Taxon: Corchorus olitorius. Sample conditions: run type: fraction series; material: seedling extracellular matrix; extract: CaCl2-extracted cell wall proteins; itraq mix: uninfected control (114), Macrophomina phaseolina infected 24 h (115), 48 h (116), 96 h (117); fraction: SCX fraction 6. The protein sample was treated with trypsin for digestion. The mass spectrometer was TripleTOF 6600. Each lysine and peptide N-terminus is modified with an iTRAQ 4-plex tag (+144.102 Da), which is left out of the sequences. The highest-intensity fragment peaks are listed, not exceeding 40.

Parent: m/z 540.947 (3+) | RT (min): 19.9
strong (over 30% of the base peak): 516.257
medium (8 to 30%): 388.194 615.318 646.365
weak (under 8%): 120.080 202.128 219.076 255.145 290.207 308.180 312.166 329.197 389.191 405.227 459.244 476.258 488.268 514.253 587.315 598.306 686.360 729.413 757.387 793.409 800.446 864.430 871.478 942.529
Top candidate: GADQVAAAM(+15.99)GIFGPR [confident]
Formula: C67[13C]3H113N20[15N]O21S
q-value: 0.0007
Protein match: Sedoheptulose-1,7-bisphosphatase, chloroplastic (COLO4_25669, A0A1R3I0N1)
Position in protein: 207-221
Fragment annotation: 516.257 b4, 388.194 b3, 646.365 y6, 615.318 b5, 476.258 y4, 871.478 y9-CH4SO, 686.360 b6, 255.145 y2-NH3, 757.387 b7, 800.446 y8-CH4SO, 459.244 y4-NH3, 312.166 y3-NH3, 793.409 y7, 329.197 y3, 120.080 Imm-F, 389.191 b3 iso1, 219.076 AM(+15.99) internal, 864.430 y8, 202.128 b1, 598.306 b5-NH3